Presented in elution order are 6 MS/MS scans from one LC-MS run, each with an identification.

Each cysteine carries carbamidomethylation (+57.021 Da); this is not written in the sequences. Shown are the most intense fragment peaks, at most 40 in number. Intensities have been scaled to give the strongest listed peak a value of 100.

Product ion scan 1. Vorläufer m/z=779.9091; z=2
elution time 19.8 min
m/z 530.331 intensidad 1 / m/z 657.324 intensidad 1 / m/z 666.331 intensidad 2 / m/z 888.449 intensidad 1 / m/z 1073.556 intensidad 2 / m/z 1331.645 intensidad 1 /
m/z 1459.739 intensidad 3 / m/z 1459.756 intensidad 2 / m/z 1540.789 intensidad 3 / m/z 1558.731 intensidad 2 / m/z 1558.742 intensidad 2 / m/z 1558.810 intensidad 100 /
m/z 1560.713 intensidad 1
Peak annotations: y4 at 530.331 | y7 at 888.449 | y9 at 1073.556 | y11 at 1331.645 | y11 2+ at 666.331 | y12 at 1459.739 | y11-H2O 2+ at 657.324 | precursor at 1558.810
Assignment: VKEEGKENDLIER
Probability: 90%
Formula: C65H111N19O25 | Error: +2.4 ppm | Bonds covered: 5 of 12

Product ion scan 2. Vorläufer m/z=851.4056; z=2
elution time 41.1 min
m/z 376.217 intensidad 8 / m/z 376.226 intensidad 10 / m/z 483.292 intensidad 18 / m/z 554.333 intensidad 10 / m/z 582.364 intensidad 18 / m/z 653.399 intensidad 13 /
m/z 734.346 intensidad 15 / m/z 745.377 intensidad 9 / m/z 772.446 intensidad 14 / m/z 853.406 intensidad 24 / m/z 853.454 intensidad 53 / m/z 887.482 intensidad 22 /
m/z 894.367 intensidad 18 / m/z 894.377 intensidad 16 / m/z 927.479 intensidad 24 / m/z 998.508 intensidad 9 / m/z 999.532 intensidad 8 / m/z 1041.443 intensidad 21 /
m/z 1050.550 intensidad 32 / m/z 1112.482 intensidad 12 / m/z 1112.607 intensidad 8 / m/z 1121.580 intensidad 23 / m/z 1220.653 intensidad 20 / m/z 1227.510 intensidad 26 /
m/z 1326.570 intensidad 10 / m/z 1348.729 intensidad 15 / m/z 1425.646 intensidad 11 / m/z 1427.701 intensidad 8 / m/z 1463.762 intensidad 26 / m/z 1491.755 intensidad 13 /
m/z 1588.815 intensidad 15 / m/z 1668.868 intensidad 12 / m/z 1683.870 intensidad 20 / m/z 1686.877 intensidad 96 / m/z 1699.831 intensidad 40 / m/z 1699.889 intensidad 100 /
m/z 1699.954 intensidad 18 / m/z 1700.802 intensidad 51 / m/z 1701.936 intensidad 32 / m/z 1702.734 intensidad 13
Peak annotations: y7 at 734.346 | y8 at 894.377 | y9 at 1041.443 | y10 at 1112.482 | y11 at 1227.510 | y12 at 1326.570 | y13 at 1425.646 | b3 at 376.226
Assignment: IYVVDAFCGTNADTR
Probability: 90%
Formula: C73H112N20O25S | Error: +8.1 ppm | Bonds covered: 7 of 14 | Taxon: Chryseobacterium nematophagum
Further peaks fit a co-eluting peptide: VGVQVVAPDQSSLIYK, charge 2, m/z 851.97; its peaks: b5 at 483.292 | b6 at 582.364 | b7 at 653.399 | y9 at 1050.550 | y10 at 1121.580 | y11 at 1220.653

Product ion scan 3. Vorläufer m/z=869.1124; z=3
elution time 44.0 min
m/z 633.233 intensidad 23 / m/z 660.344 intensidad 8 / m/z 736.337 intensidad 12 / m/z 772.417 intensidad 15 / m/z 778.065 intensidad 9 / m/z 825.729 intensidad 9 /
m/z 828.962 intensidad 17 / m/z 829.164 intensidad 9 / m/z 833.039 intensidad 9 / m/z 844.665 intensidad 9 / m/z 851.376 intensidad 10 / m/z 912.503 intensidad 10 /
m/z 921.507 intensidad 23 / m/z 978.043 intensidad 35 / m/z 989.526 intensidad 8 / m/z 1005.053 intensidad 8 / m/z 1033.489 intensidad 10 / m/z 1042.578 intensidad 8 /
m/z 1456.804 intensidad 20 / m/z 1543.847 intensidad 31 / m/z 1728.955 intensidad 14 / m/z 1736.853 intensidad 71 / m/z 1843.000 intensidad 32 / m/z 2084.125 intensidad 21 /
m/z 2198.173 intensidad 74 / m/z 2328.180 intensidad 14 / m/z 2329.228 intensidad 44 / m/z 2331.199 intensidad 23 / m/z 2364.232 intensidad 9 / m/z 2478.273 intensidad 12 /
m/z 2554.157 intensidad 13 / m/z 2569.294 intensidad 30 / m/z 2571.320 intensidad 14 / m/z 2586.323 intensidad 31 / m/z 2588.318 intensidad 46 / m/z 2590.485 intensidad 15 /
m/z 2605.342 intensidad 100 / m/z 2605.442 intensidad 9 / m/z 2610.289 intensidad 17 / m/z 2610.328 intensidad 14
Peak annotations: y13 at 1456.804 | y14 at 1543.847 | y14 2+ at 772.417 | y15 2+ at 828.962 | y17 2+ at 921.507 | y18 2+ at 978.043 | y19 at 2084.125 | y19 2+ at 1042.578 | y20 at 2198.173 | y21 at 2329.228 | y17-H2O 2+ at 912.503 | b5-H2O at 633.233
Assignment: EFMNELNAISTVKPEELENAKAK
Probability: 90%
Formula: C113H185N29O39S | Error: +1.9 ppm | Bonds covered: 8 of 22

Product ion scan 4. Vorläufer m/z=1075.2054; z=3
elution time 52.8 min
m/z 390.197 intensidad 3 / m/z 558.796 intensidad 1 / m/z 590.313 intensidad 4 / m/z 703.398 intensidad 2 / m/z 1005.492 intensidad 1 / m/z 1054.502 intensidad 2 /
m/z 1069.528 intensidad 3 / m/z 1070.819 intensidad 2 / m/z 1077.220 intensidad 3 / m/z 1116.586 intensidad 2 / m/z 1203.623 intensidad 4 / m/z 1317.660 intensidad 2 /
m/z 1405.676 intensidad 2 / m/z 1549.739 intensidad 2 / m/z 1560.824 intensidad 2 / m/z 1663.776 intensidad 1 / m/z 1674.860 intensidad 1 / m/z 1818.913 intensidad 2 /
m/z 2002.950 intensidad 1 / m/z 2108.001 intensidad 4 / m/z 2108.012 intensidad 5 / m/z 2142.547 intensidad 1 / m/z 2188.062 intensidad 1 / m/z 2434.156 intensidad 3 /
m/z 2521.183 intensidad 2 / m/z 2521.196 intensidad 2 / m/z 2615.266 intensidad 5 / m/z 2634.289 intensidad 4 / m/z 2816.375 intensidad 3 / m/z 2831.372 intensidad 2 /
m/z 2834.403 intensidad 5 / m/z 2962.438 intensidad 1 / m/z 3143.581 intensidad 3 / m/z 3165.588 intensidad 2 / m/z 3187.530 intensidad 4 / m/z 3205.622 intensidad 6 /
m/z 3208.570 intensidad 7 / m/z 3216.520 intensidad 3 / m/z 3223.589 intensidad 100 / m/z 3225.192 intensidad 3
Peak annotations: y3 at 390.197 | y5 at 590.313 | y6 at 703.398 | y10 at 1116.586 | y10 2+ at 558.796 | y11 at 1203.623 | y13 at 1405.676 | y15 at 1549.739 | y16 at 1663.776 | y27 at 2831.372 | b9 at 1005.492 | b14 at 1560.824 | b15 at 1674.860 | b17 at 1818.913 | b20 at 2108.001 | b20 2+ at 1054.502 | b23 at 2434.156 | b24 at 2521.196 | b25 at 2634.289 | b25 2+ at 1317.660 | b27 at 2834.403 | b19-H2O at 2002.950 | b21-NH3 at 2188.062 | b27-H2O at 2816.375 | precursor-NH3 3+ at 1069.528 | precursor at 3223.589
Assignment: TYKPETADVLTDLLNGSSDSPQTSISIENK
Probability: 90%
Formula: C137H223N35O54 | Error: +5.1 ppm | Bonds covered: 11 of 29 | Taxon: Chryseobacterium nematophagum

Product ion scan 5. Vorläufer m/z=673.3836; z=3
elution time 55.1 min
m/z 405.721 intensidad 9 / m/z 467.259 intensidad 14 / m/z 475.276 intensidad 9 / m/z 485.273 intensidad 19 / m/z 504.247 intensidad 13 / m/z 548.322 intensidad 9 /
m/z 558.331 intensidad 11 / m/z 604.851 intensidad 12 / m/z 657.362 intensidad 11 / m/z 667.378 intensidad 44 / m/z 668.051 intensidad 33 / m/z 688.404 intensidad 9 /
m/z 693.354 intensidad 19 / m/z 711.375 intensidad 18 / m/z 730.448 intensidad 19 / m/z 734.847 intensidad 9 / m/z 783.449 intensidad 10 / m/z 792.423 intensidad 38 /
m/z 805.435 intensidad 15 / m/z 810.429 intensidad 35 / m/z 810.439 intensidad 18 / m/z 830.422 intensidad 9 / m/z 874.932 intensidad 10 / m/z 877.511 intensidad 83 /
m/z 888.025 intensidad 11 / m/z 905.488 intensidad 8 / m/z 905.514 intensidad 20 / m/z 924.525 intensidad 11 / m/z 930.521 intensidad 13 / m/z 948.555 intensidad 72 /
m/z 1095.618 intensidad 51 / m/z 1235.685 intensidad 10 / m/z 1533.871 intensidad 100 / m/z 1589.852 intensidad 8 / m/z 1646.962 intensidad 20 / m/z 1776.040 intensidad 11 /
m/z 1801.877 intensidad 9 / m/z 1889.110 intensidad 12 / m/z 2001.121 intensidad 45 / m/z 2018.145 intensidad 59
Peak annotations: y6 at 730.448 | y7 at 877.511 | y8 at 948.555 | y9 at 1095.618 | y9 2+ at 548.322 | y10 2+ at 604.851 | y13 at 1533.871 | y14 at 1646.962 | y15 2+ at 888.025 | y16 at 1889.110 | b4 at 485.273 | b6 at 711.375 | b7 at 810.439 | b7 2+ at 405.721 | b4-H2O at 467.259 | b6-H2O at 693.354 | b7-H2O at 792.423 | b8-H2O at 905.514 | precursor-H2O 3+ at 667.378 | precursor at 2018.145 | int(FNEI) at 504.247 | int(PEVLFA) at 657.362
Assignment: ENKIPEVLFAFNEIVKK
Probability: 99%
Formula: C95H152N22O26 | Error: +2.1 ppm | Bonds covered: 10 of 16 | Taxon: Chryseobacterium nematophagum

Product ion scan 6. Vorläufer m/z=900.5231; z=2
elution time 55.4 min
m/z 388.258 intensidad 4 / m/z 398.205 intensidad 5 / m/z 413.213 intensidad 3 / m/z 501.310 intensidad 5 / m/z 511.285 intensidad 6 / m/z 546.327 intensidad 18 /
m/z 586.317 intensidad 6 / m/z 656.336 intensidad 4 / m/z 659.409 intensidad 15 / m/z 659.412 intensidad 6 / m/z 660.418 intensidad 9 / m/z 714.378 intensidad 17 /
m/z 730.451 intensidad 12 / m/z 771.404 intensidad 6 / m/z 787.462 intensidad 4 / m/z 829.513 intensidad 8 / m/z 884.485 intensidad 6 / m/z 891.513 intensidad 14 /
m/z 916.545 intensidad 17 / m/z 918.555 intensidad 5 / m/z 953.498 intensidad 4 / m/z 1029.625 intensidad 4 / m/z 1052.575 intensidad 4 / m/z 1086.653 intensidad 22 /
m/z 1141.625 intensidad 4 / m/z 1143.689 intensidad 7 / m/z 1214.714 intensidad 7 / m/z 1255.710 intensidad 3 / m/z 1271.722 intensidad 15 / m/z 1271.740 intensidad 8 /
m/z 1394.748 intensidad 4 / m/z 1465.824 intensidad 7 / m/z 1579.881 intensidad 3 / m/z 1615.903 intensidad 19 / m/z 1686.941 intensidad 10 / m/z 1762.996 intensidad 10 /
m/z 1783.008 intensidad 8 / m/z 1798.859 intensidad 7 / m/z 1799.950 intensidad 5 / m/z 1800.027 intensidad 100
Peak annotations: y4 at 388.258 | y6 at 546.327 | y7 at 659.409 | y8 at 730.451 | y9 at 829.513 | y10 at 916.545 | y11 at 1029.625 | y12 at 1086.653 | y13 at 1214.714 | y14 at 1271.740 | y18 at 1615.903 | y19 at 1686.941 | b7 at 586.317 | b8 at 714.378 | b9 at 771.404 | b10 at 884.485 | b13 at 1141.625 | b5-H2O at 398.205 | b6-H2O at 511.285 | b11-H2O at 953.498 | b12-H2O at 1052.575 | b16-H2O at 1394.748 | b17-H2O at 1465.824 | b18-NH3 at 1579.881 | precursor-H2O 2+ at 891.513 | precursor at 1800.027 | y7 M+1 at 660.418
Assignment: IASGSLGQGLSVALGTALGK
Probability: 99%
Formula: C78H138N22O26 | Error: +9.1 ppm | Bonds covered: 12 of 19

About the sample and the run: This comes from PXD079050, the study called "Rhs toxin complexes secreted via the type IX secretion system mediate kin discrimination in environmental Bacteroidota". Taxonomy: Chryseobacterium nematophagum. Peptides were generated by digestion with trypsin. Instrument of acquisition: timsTOF HT.